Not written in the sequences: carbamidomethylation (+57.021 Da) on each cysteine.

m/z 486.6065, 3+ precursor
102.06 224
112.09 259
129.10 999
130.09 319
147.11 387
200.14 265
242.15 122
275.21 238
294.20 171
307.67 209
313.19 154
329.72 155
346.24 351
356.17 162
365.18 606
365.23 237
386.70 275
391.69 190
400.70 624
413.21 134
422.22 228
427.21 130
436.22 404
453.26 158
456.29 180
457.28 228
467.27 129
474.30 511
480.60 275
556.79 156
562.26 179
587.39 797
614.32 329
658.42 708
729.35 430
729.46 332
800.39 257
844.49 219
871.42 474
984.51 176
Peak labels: 102.06 = imm(E), 112.09 = imm(R-17), 129.10 = y1-18, 130.09 = y1-17, 147.11 = y1, 200.14 = int(KA), 242.15 = int(LQ), 275.21 = y2, 294.20 = y5(2+), 307.67 = b5(2+), 313.19 = int(ALQ), 329.72 = y6(2+), 346.24 = y3, 356.17 = b6-18(2+), 365.18 = b6(2+), 365.23 = y7(2+), 391.69 = b7-18(2+), 400.70 = b7(2+), 427.21 = b8-18(2+), 436.22 = b8(2+), 456.29 = y4-18, 457.28 = y4-17, 467.27 = b4-18, 474.30 = y4, 480.60 = precursor-18(3+), 556.79 = b10(2+), 587.39 = y5, 614.32 = b5, 658.42 = y6, 729.35 = b6, 729.46 = y7, 800.39 = b7, 844.49 = y8, 871.42 = b8, 984.51 = b9
Leading candidate: RKAEEDAALQAKK (99%)
PTMs: none
Formula: C61H108N20O21
Precursor neutral mass: 1456.798 Da
Order not shown by the fragments: R1-E5

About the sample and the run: Biological source: Homo sapiens. Sample details: strain: HEK293T; material: cells. The digestion used trypsin. For these spectra the fragmentation method was HCD.